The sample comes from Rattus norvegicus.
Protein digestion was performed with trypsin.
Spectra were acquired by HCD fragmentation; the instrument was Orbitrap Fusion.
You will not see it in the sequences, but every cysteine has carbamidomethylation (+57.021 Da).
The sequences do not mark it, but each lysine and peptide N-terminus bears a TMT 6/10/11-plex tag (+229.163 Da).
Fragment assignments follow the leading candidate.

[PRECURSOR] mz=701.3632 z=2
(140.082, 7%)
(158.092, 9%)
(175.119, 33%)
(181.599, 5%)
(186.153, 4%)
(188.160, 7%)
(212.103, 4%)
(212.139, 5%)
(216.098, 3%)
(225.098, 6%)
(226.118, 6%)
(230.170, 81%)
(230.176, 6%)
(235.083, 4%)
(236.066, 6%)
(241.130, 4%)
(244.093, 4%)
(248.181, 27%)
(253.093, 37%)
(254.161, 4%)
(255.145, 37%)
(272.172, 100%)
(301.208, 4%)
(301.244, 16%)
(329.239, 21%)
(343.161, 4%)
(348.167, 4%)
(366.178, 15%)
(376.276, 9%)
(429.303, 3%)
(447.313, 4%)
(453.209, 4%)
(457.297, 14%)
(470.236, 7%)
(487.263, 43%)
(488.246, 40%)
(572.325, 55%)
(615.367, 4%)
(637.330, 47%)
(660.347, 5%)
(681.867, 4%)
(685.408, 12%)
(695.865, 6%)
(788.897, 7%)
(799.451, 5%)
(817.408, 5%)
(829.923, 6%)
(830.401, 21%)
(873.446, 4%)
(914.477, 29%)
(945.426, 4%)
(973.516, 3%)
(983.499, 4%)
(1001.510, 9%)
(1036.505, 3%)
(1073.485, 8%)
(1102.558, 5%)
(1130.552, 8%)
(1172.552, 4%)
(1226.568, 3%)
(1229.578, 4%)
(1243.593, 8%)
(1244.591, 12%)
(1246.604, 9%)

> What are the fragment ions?
175.119 [y1 +R], 272.172 [y2 +P], 488.246 [y4 +SE], 830.401 [y7 +IND], 945.426 [y8 +D], 1073.485 [y9 +Q], 329.239 [b1 +V], 457.297 [b2 +Q], 572.325 [b3 +D], 685.408 [b4 +I], 799.451 [b5 +N], 914.477 [b6 +D], 1001.510 [b7 +S], 1130.552 [b8 +E], 158.092 [y1-NH3], 254.161 [y2-H2O], 255.145 [y2-NH3], 470.236 [y4-H2O], 983.499 [b7-H2O], 301.244 [a1], 429.303 [a2], 973.516 [a7], 1102.558 [a8], 216.098 [internal QD-CO], 244.093 [internal QD], 343.161 [internal DIN], 230.170 [intact tag]

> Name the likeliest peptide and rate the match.
VQDINDSEPR - confident

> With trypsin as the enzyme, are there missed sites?
Count: 0.

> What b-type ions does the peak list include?
b1, b2, b3, b4, b5, b6, b7 and b8.

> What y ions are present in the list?
y1, y2, y4, y7, y8 and y9.

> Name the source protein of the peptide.
Cadherin-22 (Cdh22, Q63315), residues 155 to 164.